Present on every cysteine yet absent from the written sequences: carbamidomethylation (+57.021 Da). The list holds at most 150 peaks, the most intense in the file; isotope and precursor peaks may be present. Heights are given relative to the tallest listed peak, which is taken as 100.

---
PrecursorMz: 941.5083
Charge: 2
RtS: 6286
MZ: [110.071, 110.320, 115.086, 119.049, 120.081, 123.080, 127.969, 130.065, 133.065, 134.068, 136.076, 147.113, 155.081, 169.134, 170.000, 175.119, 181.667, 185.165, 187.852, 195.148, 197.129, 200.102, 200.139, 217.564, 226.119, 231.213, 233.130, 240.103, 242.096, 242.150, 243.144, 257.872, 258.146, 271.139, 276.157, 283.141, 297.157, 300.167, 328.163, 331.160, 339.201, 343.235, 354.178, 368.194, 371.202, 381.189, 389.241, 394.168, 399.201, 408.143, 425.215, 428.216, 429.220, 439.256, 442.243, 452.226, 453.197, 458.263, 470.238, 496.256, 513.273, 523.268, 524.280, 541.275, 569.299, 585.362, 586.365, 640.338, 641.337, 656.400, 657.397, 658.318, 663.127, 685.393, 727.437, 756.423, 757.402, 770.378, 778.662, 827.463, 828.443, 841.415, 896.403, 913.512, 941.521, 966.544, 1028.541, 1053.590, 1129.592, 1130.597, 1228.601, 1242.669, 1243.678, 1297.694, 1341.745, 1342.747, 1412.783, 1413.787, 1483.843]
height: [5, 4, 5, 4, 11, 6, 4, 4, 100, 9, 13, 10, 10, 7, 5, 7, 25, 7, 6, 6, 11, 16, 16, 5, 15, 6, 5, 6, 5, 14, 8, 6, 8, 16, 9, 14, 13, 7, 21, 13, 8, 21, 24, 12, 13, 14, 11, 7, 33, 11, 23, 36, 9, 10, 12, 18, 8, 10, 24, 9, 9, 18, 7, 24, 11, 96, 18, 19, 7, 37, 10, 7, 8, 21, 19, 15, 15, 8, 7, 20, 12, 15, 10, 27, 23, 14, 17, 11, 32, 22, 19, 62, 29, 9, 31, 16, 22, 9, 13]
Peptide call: AAGAGAAAVLTDWAAPVIEK
Match probability: 99%
Error: +1.3 ppm
Cleavages seen: 16 of 19
Protein match: Phospholipase C C (plcC, P9WIB1)
Position in protein: 19-38
Residues whose order the peaks leave open: A1-G3, P16-V17
What each peak is:
| m/z | ion |
|---|---|
| 115.086 | a2 |
| 147.113 | y1 |
| 169.134 | int(PV-CO) |
| 197.129 | int(PV) |
| 200.102 | b3 |
| 242.150 | int(AAV) |
| 243.144 | a4 |
| 258.146 | y2-H2O |
| 271.139 | b4 |
| 276.157 | y2 |
| 300.167 | a5 |
| 328.163 | b5 |
| 339.201 | int(AAPV) |
| 371.202 | a6 |
| 381.189 | b6-H2O |
| 389.241 | y3 |
| 399.201 | b6 |
| 439.256 | int(PVIE) |
| 442.243 | a7 |
| 452.226 | b7-H2O |
| 470.238 | b7 |
| 523.268 | b8-H2O |
| 541.275 | b8 |
| 585.362 | y5 |
| 586.365 | y5 M+1 |
| 640.338 | b9 |
| 641.337 | b9 M+1 |
| 656.400 | y6 |
| 657.397 | y6 M+1 |
| 727.437 | y7 |
| 913.512 | y8 |
| 1028.541 | y9 |
| 1129.592 | y10 |
| 1130.597 | y10 M+1 |
| 1242.669 | y11 |
| 1243.678 | y11 M+1 |
| 1341.745 | y12 |
| 1342.747 | y12 M+1 |
| 1412.783 | y13 |
| 1413.787 | y13 M+1 |

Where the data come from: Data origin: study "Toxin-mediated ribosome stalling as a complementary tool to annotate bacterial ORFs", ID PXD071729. The sample comes from Mycobacterium tuberculosis H37Rv. The enzyme used for digestion was trypsin. The mass spectrometer was Orbitrap Eclipse.